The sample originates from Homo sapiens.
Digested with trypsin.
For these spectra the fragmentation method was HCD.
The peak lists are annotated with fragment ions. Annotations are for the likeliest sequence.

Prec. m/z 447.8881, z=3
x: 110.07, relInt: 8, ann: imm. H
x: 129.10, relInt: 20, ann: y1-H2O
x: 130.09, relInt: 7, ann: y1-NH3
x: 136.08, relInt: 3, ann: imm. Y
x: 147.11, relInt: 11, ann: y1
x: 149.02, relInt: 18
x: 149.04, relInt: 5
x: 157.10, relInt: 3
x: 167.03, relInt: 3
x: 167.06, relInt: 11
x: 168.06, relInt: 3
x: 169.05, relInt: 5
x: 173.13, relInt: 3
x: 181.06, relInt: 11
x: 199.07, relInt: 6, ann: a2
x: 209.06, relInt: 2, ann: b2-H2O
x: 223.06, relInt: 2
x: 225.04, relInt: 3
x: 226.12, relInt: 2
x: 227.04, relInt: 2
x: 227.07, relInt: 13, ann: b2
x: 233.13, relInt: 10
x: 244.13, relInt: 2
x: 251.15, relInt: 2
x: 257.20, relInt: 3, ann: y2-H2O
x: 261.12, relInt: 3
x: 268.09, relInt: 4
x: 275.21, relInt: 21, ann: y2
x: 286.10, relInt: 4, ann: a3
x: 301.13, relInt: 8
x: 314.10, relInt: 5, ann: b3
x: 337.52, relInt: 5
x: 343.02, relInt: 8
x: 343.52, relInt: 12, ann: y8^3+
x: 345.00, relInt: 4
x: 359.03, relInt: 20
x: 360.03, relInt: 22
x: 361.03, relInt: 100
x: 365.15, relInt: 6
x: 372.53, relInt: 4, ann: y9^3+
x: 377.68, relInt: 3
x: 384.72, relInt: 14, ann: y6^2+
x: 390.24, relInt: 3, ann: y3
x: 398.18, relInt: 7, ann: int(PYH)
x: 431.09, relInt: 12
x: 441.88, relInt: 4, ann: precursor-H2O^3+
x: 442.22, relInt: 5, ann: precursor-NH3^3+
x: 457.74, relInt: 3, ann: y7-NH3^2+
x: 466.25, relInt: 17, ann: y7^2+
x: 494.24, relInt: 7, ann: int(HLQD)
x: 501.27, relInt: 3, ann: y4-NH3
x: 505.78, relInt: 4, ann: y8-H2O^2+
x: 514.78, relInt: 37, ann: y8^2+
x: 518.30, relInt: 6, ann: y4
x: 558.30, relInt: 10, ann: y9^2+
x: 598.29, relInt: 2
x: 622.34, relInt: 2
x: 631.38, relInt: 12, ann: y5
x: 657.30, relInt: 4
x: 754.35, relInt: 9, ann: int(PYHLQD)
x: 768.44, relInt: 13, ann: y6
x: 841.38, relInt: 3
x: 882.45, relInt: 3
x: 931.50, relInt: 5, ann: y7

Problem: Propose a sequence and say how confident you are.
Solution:
1. (pyro)-QDSPYHLQDKK, probability 99%